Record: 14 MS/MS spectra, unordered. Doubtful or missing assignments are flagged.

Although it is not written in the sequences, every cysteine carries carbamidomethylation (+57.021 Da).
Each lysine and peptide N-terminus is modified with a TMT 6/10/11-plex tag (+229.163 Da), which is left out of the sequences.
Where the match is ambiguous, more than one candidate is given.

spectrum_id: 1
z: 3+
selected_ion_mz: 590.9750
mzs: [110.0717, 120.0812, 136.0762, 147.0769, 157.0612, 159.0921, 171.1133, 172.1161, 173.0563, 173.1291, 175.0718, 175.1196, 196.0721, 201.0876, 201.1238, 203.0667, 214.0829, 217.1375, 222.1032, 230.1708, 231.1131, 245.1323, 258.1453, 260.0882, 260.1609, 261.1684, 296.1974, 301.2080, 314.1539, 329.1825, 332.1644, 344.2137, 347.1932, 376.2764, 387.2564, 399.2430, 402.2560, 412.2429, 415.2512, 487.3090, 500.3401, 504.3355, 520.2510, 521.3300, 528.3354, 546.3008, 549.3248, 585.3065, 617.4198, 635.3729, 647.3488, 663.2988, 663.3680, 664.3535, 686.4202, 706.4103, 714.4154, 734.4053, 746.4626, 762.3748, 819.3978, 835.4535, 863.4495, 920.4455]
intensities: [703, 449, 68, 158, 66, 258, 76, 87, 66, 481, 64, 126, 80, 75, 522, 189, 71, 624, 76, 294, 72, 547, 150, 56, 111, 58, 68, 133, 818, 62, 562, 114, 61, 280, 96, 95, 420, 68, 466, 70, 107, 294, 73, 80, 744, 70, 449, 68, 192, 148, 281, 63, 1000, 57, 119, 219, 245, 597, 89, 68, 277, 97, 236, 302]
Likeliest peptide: no reliable match
Observed mass: 1769.903 Da

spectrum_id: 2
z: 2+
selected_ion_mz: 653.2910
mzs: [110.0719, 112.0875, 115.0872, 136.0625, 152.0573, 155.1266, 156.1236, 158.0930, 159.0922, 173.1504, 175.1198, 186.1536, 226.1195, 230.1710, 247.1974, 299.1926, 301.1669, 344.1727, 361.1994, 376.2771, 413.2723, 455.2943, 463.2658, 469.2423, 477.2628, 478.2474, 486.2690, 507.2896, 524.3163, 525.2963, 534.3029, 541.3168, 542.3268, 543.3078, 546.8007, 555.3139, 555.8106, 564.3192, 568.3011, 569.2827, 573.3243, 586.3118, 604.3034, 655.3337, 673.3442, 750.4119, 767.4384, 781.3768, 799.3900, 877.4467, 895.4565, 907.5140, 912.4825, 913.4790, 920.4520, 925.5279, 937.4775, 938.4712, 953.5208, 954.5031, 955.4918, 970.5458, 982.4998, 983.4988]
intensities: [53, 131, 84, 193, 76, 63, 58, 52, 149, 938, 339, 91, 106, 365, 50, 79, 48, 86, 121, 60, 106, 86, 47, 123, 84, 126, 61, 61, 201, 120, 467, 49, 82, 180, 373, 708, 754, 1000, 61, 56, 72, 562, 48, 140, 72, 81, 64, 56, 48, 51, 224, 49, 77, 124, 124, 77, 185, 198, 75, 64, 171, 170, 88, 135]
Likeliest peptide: unassigned
Observed mass: 1304.567 Da

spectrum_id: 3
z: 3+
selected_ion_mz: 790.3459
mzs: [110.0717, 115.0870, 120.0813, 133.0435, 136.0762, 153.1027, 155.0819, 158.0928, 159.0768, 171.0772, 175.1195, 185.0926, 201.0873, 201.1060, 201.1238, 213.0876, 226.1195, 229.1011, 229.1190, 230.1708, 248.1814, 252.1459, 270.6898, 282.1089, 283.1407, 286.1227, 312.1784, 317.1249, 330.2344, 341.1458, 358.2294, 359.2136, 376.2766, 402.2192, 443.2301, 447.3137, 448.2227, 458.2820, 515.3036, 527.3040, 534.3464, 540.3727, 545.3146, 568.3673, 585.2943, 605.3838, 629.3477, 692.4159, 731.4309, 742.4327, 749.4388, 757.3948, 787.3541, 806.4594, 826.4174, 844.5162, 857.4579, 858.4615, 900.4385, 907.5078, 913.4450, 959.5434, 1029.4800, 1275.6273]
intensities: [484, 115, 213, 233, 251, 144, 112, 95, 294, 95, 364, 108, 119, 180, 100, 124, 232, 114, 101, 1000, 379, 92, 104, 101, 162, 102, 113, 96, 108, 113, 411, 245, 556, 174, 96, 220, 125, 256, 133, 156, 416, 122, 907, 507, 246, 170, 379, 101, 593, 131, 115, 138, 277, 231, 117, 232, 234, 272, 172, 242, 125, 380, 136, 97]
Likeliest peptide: EVSPDS(ph)SEAEELSDCLHR - tentative, 60% or EVSPDSS(ph)EAEELSDCLHR - speculative, 35%
These differ only in where the modification sits.
Protein: Chloride channel CLIC-like protein 1 (Clcc1, Q99LI2)
Observed mass: 2368.016 Da
Assigned peaks (top candidate): y1 at 175.1195, y2 at 312.1784, y4 at 585.2943, y6 at 787.3541, y7 at 900.4385, y8 at 1029.4800, b1 at 359.2136, b2 at 458.2820, b3 at 545.3146, b5 at 757.3948, y1-NH3 at 158.0928, b3-H2O at 527.3040, b6-H3PO4 at 826.4174, b7-H3PO4 at 913.4450, imm H at 110.0717, imm C(cam) at 133.0435, whole tag at 230.1708

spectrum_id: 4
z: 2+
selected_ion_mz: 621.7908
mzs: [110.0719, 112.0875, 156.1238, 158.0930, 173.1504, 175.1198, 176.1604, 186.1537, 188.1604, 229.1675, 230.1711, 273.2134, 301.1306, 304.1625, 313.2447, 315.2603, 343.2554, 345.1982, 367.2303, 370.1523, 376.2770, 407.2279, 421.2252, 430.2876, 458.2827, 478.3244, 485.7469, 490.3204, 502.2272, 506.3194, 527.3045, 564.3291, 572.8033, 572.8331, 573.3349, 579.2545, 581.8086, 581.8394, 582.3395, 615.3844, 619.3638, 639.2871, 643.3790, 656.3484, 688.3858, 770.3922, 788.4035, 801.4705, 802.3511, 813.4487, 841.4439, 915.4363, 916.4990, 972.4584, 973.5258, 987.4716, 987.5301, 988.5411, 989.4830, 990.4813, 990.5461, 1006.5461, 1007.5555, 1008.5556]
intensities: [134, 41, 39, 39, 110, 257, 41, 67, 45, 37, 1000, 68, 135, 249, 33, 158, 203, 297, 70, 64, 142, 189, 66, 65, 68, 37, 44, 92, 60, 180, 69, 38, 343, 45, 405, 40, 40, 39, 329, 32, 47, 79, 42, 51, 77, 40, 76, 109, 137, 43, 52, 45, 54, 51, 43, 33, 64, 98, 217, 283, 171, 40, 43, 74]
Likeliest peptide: DLT(ph)YHER - good, 95%
Modifications: phosphorylation on T3
Theoretical neutral mass: 1241.5645 Da
Intensity explained: 36%
Protein: Zinc finger MYM-type protein 4 (Zmym4, A2A791)
Observed mass: 1241.567 Da
Assigned peaks: y1 at 175.1198, y2 at 304.1625, b1 at 345.1982, b2 at 458.2827, y1-NH3 at 158.0930, b5-H3PO4 at 841.4439, b5-H3PO4++ at 421.2252, b6-H3PO4++ at 485.7469, a2 at 430.2876, precursor-H3PO4++ at 572.8033, imm H at 110.0719, imm R-NH3 at 112.0875, whole tag at 230.1711

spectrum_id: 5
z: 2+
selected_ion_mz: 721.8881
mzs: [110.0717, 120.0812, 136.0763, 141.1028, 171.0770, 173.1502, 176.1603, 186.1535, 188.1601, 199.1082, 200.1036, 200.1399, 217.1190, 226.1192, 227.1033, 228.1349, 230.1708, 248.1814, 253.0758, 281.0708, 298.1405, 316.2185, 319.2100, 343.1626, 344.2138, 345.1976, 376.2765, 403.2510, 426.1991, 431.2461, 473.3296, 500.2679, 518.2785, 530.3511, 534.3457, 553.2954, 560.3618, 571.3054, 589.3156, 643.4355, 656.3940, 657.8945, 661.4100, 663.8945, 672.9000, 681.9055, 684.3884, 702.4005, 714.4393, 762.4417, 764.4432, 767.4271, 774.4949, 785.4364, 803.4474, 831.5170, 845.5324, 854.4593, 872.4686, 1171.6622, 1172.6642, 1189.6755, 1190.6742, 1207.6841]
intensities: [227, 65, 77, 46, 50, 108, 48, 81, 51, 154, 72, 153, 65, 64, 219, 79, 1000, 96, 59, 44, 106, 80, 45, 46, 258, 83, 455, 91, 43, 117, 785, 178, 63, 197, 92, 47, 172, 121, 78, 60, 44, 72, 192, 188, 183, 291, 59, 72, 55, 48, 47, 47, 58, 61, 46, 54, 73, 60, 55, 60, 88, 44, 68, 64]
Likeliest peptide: NSS(ph)AITSPK - good, 95%
Modifications: phosphorylation on S3
Theoretical neutral mass: 1441.7584 Da
Intensity explained: 50%
Protein: Calcium/calmodulin-dependent protein kinase type II subunit beta (Camk2b, P28652)
Observed mass: 1441.762 Da
Assigned peaks: y1 at 376.2765, y2 at 473.3296, y3 at 560.3618, y4 at 661.4100, y5 at 774.4949, y6 at 845.5324, b1 at 344.2138, b2 at 431.2461, b3-H3PO4 at 500.2679, b4-H3PO4 at 571.3054, b5-H3PO4 at 684.3884, b6-H3PO4 at 785.4364, b7-H3PO4 at 872.4686, a1 at 316.2185, a2 at 403.2510, precursor-H3PO4++ at 672.9000, whole tag at 230.1708

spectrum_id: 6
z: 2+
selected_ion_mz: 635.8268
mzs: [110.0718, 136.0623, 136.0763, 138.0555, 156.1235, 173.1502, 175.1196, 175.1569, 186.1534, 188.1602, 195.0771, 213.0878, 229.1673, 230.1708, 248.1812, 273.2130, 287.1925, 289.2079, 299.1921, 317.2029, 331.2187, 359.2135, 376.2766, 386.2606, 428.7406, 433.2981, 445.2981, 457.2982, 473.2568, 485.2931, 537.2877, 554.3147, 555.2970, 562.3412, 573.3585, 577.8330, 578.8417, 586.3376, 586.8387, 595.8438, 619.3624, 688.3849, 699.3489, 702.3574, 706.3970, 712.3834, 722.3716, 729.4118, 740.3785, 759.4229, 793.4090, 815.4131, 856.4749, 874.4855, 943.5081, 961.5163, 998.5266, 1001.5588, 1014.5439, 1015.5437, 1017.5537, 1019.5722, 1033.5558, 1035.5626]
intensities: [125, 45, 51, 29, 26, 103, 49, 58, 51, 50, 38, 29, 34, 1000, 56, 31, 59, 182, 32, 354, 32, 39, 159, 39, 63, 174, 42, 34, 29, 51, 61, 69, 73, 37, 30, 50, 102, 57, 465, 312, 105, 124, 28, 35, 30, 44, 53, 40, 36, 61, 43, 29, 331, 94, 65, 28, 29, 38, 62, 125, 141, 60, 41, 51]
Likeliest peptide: SPAS(ph)GEGK - firm, 99%
Modifications: phosphorylation on S4
Theoretical neutral mass: 1269.6372 Da
Intensity explained: 55%
Protein: Lariat debranching enzyme (Dbr1, Q923B1)
Observed mass: 1269.639 Da
Assigned peaks: y1 at 376.2766, y2 at 433.2981, y3 at 562.3412, y4 at 619.3624, b1 at 317.2029, b3 at 485.2931, y5-H3PO4 at 688.3849, y6-H3PO4 at 759.4229, y7-H3PO4 at 856.4749, y7-H3PO4++ at 428.7406, b4-H3PO4 at 554.3147, b6-H3PO4 at 740.3785, a1 at 289.2079, a2 at 386.2606, a3 at 457.2982, precursor-H3PO4++ at 586.8387, whole tag at 230.1708

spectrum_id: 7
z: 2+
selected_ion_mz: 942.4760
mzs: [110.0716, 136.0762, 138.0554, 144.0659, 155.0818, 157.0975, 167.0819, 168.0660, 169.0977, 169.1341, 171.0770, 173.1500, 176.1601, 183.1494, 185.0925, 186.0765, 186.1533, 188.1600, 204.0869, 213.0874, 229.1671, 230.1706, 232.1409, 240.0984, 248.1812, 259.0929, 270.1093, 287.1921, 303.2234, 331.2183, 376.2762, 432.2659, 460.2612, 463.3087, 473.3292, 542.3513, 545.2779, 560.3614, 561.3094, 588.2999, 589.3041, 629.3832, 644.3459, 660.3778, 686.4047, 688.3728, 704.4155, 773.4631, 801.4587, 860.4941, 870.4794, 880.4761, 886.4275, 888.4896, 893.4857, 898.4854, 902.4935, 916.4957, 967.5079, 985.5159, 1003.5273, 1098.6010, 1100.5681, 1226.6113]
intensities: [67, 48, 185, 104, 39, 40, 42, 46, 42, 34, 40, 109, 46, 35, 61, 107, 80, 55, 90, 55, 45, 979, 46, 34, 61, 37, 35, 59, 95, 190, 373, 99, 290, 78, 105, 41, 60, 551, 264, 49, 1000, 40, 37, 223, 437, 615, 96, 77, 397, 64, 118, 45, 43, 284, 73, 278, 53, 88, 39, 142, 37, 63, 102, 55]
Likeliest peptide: TEEVLSPDGS(ph)PSK - firm, 98%
Modifications: phosphorylation on S10
Theoretical neutral mass: 1882.9331 Da
Intensity explained: 76%
Protein: Gamma-adducin (Add3, Q9QYB5)
Observed mass: 1882.937 Da
Assigned peaks: y1 at 376.2762, y2 at 463.3087, y3 at 560.3614, b1 at 331.2183, b2 at 460.2612, b3 at 589.3041, b4 at 688.3728, b5 at 801.4587, b6 at 888.4896, b8 at 1100.5681, y3-H2O at 542.3513, y4-H3PO4 at 629.3832, y5-H3PO4 at 686.4047, y7-H3PO4 at 898.4854, y9-H3PO4 at 1098.6010, b6-H2O at 870.4794, b10-H3PO4 at 1226.6113, a1 at 303.2234, a2 at 432.2659, a3 at 561.3094, a4 at 660.3778, a5 at 773.4631, a6 at 860.4941, precursor-H3PO4++ at 893.4857, internal-SP-CO at 157.0975, internal-SP-H2O at 167.0819, internal-SP at 185.0925, internal-PD at 213.0874, internal-EE at 259.0929, internal-PDG at 270.1093, whole tag at 230.1706

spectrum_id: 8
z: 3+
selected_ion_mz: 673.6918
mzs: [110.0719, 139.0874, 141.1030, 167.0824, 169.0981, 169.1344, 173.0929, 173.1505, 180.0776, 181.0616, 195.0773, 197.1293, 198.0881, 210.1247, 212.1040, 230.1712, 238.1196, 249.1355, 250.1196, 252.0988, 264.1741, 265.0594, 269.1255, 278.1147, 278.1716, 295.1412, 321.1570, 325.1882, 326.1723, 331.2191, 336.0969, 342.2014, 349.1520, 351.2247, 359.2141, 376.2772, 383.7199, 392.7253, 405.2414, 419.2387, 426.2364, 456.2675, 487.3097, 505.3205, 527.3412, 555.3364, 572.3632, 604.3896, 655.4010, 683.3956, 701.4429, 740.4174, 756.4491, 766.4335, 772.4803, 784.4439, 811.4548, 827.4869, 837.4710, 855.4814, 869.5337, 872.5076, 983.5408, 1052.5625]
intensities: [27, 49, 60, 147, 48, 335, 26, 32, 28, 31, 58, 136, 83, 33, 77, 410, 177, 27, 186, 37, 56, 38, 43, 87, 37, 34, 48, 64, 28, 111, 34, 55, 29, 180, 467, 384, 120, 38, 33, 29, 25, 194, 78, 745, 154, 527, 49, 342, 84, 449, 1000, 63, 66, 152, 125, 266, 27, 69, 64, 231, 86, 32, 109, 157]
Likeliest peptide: EPVQTAQS(ph)PAPVEK - firm, 99%
Modifications: phosphorylation on S8
Theoretical neutral mass: 2018.0491 Da
Intensity explained: 80%
Protein: SR-related and CTD-associated factor 8 (Scaf8, Q6DID3)
Observed mass: 2018.054 Da
Assigned peaks: y1 at 376.2772, y2 at 505.3205, y3 at 604.3896, y4 at 701.4429, y4++ at 351.2247, y5 at 772.4803, y6 at 869.5337, b1 at 359.2141, b2 at 456.2675, b3 at 555.3364, b4 at 683.3956, b5 at 784.4439, b6 at 855.4814, b7 at 983.5408, y2-H2O at 487.3097, b5-H2O at 766.4335, b6-H2O at 837.4710, b8-H3PO4 at 1052.5625, a1 at 331.2191, a3 at 527.3412, a4 at 655.4010, a5 at 756.4491, a6 at 827.4869, internal-PA-CO at 141.1030, internal-PA at 169.0981, internal-PV-CO at 169.1344, internal-TA at 173.0929, internal-PV at 197.1293, internal-S(ph)P at 265.0594, internal-PVQ at 325.1882, internal-PVE at 326.1723, internal-S(ph)PA at 336.0969, internal-PVQT at 426.2364, whole tag at 230.1712

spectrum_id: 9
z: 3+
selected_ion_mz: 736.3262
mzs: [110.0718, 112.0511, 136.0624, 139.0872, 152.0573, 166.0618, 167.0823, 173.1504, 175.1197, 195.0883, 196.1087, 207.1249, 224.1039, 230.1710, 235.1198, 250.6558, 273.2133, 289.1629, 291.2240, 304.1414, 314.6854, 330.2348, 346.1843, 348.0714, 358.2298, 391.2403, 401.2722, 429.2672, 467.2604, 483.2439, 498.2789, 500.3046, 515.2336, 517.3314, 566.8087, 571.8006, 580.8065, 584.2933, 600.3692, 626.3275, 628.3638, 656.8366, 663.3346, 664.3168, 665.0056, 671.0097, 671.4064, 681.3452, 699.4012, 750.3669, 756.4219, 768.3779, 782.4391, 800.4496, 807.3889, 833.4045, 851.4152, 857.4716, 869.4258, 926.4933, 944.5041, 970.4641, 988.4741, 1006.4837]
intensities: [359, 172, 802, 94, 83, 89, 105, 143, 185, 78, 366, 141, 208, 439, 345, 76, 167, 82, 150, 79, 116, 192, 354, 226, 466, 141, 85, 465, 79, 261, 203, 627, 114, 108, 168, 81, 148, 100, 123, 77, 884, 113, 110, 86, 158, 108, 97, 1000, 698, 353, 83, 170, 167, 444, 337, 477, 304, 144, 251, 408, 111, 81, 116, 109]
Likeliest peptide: QAAQATGS(ph)PHTS(ph)PTHGGGR - good, 85% or QAAQATGS(ph)PHT(ph)SPTHGGGR - speculative, 10%
These differ only in where the modification sits.
Modifications: phosphorylation on S8 and phosphorylation on S12
Theoretical neutral mass: 2205.9521 Da
Intensity explained: 61%
Observed mass: 2205.957 Da
Assigned peaks (top candidate): y1 at 175.1197, y3 at 289.1629, y4 at 346.1843, y5 at 483.2439, y6 at 584.2933, y7 at 681.3452, b1 at 358.2298, b2 at 429.2672, b3 at 500.3046, b4 at 628.3638, b5 at 699.4012, b6 at 800.4496, b7 at 857.4716, y7-H2O at 663.3346, y7-NH3 at 664.3168, y8-H3PO4 at 750.3669, y9-H3PO4 at 851.4152, y10-H3PO4 at 988.4741, b6-H2O at 782.4391, b8-H3PO4 at 926.4933, b10-H3PO4++ at 580.8065, a1 at 330.2348, a2 at 401.2722, a4 at 600.3692, a5 at 671.4064, internal-HG at 195.0883, internal-PH-CO at 207.1249, internal-PH at 235.1198, imm H at 110.0718, whole tag at 230.1710

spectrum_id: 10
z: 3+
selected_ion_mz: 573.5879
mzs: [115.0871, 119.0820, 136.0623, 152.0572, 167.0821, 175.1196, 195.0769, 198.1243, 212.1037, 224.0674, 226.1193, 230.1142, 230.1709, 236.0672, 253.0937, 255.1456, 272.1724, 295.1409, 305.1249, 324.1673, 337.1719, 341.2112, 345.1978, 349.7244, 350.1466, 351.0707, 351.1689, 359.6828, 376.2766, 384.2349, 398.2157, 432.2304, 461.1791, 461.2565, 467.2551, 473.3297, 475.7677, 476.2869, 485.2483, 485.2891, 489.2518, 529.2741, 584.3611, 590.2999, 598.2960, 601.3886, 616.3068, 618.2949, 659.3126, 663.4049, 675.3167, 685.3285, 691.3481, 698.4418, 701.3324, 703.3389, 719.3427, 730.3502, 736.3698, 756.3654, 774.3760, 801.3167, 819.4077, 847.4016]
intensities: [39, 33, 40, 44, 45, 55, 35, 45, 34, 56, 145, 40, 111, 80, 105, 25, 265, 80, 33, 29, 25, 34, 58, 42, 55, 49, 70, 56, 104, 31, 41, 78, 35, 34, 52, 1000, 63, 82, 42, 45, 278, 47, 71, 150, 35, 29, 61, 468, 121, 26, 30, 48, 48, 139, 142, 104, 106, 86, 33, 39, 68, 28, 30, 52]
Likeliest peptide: DSGETQASSSTS(ph)PR - fair, 70% or DSGETQASSS(ph)TSPR - speculative, 15% or DSGETQASSST(ph)SPR - speculative, 5%
These differ only in where the modification sits.
Protein: Non-homologous end-joining factor 1 (Nhej1, Q3KNJ2)
Observed mass: 1717.742 Da
Assigned peaks (top candidate): y1 at 175.1196, y2 at 272.1724, y7 at 801.3167, b1 at 345.1978, b2 at 432.2304, b3 at 489.2518, b4 at 618.2949, b5 at 719.3427, b6 at 847.4016, y2-NH3 at 255.1456, y5-H3PO4 at 529.2741, y5-H2O++ at 305.1249, y6-H3PO4 at 616.3068, y7-H3PO4 at 703.3389, y8-H3PO4 at 774.3760, b5-H2O at 701.3324, a3 at 461.2565, a4 at 590.2999, a5 at 691.3481, a6 at 819.4077, whole tag at 230.1709

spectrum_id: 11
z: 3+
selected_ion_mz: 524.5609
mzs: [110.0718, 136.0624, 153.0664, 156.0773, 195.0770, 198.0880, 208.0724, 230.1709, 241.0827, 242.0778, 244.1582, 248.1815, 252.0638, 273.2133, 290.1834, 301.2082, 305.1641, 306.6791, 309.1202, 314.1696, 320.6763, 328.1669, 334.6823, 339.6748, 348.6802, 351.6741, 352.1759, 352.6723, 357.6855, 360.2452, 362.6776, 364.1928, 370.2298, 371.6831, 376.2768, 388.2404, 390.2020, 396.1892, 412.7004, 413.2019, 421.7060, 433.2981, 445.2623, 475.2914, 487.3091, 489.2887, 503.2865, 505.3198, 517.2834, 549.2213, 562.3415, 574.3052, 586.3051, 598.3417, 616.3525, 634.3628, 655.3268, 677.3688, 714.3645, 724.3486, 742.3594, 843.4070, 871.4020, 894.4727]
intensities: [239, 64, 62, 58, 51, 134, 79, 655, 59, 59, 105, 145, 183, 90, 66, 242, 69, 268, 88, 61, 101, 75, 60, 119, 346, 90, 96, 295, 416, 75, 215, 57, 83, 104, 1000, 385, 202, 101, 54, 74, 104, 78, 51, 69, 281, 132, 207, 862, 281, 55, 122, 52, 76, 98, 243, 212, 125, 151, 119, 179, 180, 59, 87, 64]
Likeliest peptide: ASES(ph)SS(ph)EEK - tentative, 40% or ASES(ph)S(ph)SEEK - speculative, 30% or ASESS(ph)S(ph)EEK - speculative, 25%
These differ only in where the modification sits.
Protein: Protein SON (Son, Q9QX47)
Observed mass: 1570.661 Da
Assigned peaks (top candidate): y1 at 376.2768, y2 at 505.3198, y3 at 634.3628, b1 at 301.2082, b2 at 388.2404, b3 at 517.2834, y2-H2O at 487.3091, y2-H2O++ at 244.1582, y3-H2O at 616.3525, b2-H2O at 370.2298, b4-H3PO4 at 586.3051, a1 at 273.2133, a2 at 360.2452, a3 at 489.2887, whole tag at 230.1709

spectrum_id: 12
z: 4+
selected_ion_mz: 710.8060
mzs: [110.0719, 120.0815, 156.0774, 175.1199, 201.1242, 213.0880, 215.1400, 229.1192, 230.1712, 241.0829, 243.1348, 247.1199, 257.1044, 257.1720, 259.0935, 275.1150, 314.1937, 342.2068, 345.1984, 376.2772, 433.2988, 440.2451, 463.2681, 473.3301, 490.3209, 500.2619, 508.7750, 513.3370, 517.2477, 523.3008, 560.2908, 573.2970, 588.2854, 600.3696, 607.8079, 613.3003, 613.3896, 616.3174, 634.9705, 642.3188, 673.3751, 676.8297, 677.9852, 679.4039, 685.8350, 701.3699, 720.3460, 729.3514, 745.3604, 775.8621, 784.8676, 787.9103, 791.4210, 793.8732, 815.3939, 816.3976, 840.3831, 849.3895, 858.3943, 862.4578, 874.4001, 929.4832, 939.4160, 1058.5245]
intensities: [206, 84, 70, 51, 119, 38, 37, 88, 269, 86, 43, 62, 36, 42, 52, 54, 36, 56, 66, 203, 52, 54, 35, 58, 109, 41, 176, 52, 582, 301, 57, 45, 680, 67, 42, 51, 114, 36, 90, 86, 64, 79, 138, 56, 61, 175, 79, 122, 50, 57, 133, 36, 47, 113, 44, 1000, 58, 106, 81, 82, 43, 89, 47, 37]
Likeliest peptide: DGDALDLEESSS(ph)S(ph)EHAERPPGPR - speculative, 30% or DGDALDLEES(ph)SSS(ph)EHAERPPGPR - speculative, 30% or DGDALDLEESS(ph)SS(ph)EHAERPPGPR - speculative, 20% or anything else - speculative, 20%
These differ only in where the modification sits.
Protein: Alpha-2A adrenergic receptor (Adra2a, Q01338)
Observed mass: 2839.195 Da
Assigned peaks (top candidate): y1 at 175.1199, y5 at 523.3008, y6 at 679.4039, y8++ at 440.2451, y9++ at 508.7750, y10++ at 573.2970, b1 at 345.1984, b3 at 517.2477, b4 at 588.2854, b5 at 701.3699, b6 at 816.3976, b7 at 929.4832, b8 at 1058.5245, y7-NH3 at 791.4210, y8-NH3 at 862.4578, y9-NH3++ at 500.2619, y11-H3PO4++ at 607.8079, a4 at 560.2908, a5 at 673.3751, internal-LD-CO at 201.1242, internal-LE-CO at 215.1400, internal-LD at 229.1192, internal-EE-H2O at 241.0829, internal-LE at 243.1348, internal-EE at 259.0935, internal-LDL at 342.2068, imm H at 110.0719, whole tag at 230.1712

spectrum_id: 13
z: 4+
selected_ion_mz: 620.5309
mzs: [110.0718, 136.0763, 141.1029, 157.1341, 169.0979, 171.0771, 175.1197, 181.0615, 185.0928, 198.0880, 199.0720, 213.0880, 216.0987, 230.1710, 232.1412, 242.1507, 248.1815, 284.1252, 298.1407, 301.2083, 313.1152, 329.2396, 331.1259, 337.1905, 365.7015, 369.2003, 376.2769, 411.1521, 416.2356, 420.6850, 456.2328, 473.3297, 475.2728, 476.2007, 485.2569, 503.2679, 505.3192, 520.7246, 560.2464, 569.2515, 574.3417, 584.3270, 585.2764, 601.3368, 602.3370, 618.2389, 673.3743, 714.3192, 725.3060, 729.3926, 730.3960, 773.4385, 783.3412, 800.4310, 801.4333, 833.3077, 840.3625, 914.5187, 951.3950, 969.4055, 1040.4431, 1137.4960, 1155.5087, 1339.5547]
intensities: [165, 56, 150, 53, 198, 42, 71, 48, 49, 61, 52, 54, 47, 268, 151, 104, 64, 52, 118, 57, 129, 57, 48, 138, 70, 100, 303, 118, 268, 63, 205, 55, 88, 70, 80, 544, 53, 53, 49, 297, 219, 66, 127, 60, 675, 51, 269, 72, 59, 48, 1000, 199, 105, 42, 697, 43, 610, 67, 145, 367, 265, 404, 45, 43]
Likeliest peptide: ADSVAGAIQSDPAEGS(ph)Q(deam)ESHGR - firm, 99%
Modifications: phosphorylation on S16 and deamidation on Q17
Theoretical neutral mass: 2478.0863 Da
Intensity explained: 84%
Protein: Receptor-type tyrosine-protein phosphatase N2 (Ptprn2, P80560)
Observed mass: 2478.094 Da
Assigned peaks: y1 at 175.1197, y2 at 232.1412, y3 at 369.2003, y4 at 456.2328, y5 at 585.2764, y6 at 714.3192, y11++ at 618.2389, b1 at 301.2083, b2 at 416.2356, b3 at 503.2679, b4 at 602.3370, b5 at 673.3743, b6 at 730.3960, b7 at 801.4333, b8 at 914.5187, y7-H3PO4 at 783.3412, y8-H3PO4 at 840.3625, y8-H3PO4++ at 420.6850, y9-H3PO4 at 969.4055, y10-H3PO4 at 1040.4431, y10-H3PO4++ at 520.7246, y11-H3PO4 at 1137.4960, y11-H3PO4++ at 569.2515, y13-H3PO4 at 1339.5547, b3-H2O at 485.2569, b4-H2O at 584.3270, a3 at 475.2728, a4 at 574.3417, a7 at 773.4385, internal-PA-CO at 141.1029, internal-PA at 169.0979, internal-DP-CO at 185.0928, internal-QS-H2O at 198.0880, internal-DP at 213.0880, internal-QS at 216.0987, internal-IQ at 242.1507, internal-DPA at 284.1252, internal-PAE at 298.1407, internal-QSD-H2O at 313.1152, internal-QSD at 331.1259, imm H at 110.0718, whole tag at 230.1710

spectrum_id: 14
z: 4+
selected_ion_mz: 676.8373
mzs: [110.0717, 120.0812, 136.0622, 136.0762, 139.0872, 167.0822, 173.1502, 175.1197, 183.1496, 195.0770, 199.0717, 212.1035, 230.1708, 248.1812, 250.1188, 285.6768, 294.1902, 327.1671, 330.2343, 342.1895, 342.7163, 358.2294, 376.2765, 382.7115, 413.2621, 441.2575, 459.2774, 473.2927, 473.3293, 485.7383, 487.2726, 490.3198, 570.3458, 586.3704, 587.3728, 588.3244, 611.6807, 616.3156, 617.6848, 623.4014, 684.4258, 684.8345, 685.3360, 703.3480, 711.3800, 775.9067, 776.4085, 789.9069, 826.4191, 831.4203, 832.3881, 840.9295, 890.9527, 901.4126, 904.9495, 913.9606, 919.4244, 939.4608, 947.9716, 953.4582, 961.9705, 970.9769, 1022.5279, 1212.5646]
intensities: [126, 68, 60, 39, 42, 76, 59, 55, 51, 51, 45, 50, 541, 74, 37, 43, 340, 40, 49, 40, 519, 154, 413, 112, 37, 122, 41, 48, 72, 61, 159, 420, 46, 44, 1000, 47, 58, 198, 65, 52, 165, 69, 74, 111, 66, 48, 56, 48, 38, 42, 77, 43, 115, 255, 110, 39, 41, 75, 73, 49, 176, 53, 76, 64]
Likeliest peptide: QEESES(ph)PVDRPLTENPPNK - firm, 98%
Modifications: phosphorylation on S6
Theoretical neutral mass: 2703.3159 Da
Intensity explained: 69%
Protein: SRSF protein kinase 1 (Srpk1, O70551)
Observed mass: 2703.320 Da
Assigned peaks: y1 at 376.2765, y2 at 490.3198, y3 at 587.3728, y3++ at 294.1902, y4 at 684.4258, y4++ at 342.7163, b1 at 358.2294, b2 at 487.2726, b3 at 616.3156, b4 at 703.3480, b5 at 832.3881, y2-NH3 at 473.2927, y3-NH3 at 570.3458, y3-NH3++ at 285.6768, b4-H2O at 685.3360, b6-H3PO4 at 901.4126, b9-H3PO4 at 1212.5646, b10-H3PO4++ at 684.8345, b12-H3PO4++ at 789.9069, b14-H3PO4++ at 904.9495, b15-H3PO4++ at 961.9705, a1 at 330.2343, a2 at 459.2774, a3 at 588.3244, internal-NP at 212.1035, whole tag at 230.1708

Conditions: Organism: Mus musculus.